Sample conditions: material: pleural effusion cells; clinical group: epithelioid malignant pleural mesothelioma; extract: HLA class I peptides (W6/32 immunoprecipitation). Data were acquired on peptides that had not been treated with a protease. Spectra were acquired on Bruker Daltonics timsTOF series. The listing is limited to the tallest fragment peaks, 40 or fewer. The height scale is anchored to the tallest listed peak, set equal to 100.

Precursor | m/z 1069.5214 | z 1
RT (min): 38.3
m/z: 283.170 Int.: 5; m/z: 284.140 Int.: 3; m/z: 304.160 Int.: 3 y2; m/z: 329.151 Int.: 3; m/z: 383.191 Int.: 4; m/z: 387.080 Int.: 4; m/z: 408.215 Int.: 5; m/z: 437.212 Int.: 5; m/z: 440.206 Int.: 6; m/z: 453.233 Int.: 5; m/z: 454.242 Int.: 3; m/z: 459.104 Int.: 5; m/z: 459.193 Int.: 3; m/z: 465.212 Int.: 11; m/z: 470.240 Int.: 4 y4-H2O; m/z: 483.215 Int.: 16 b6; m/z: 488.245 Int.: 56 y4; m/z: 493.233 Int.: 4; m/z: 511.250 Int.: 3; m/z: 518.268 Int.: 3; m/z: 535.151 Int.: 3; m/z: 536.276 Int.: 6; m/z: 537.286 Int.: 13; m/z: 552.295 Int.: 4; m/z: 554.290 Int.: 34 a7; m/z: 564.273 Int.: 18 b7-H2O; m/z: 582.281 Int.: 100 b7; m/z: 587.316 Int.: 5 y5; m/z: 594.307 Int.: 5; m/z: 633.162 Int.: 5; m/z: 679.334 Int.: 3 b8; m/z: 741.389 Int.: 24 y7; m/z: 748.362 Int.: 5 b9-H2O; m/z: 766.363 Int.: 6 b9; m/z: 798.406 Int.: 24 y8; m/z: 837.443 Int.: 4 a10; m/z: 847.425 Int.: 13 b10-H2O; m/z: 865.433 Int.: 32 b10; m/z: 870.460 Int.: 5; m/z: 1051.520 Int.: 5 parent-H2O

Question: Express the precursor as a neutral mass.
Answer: 1068.514 Da; that is (m/z − 1.00728) times 1.

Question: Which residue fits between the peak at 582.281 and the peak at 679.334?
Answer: Delta = 97.053; match: proline (P) (residue mass 97.053).

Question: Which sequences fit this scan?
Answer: EAAGPGVPSVW
Match confidence: near certain, 99%

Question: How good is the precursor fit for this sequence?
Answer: Theory gives m/z 1069.5313; the error is then -9.2 ppm.

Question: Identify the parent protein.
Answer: RNA exonuclease 1 homolog (REXO1, Q8N1G1), residues 529 to 539.

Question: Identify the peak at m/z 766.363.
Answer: The identity of the m/z 766.363 peak is b9: the first 9 residues (EAAGPGVPS), charge 1+.

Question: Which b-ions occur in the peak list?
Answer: b6, b7, b8, b9 and b10.